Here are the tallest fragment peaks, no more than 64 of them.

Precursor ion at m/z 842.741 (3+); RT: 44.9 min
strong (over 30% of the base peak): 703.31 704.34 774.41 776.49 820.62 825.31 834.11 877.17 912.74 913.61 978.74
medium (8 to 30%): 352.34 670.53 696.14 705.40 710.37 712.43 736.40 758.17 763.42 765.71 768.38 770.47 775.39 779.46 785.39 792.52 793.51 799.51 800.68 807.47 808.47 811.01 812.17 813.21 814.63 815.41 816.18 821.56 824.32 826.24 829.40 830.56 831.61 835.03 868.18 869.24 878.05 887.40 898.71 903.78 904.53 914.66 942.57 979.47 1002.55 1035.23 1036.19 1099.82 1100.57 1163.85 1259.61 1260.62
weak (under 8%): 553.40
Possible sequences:
  SLQELEELNMHLSDIAPNDTTR (99%)
Theoretical neutral mass: 2525.2068 Da; Matched intensity: 44%; Bonds covered: 11 of 21
Peak labels: 703.31 = y_6; 912.74 = b_16^2; 704.34 = y_6 iso1; 978.74 = y_17^2; 774.41 = y_7; 877.17 = b_15^2; 820.62 = b_14^2; 776.49 = y_20^3; 775.39 = y_7 iso1; 1099.82 = y_19^2; 1035.23 = y_18^2; 1163.85 = y_20^2; 887.40 = y_8; 829.40 = b_7; 1002.55 = y_9; 670.53 = y_12^2; 352.34 = y_6^2; 942.57 = b_8; 553.40 = b_5-18

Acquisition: Sample details: run type: standard; material: synthetic tryptic peptide pool. Fragmentation: CID; instrument: Orbitrap Fusion ETD. Low-resolution MS/MS; allow 0.5 m/z on fragment masses. Material: synthetic peptides.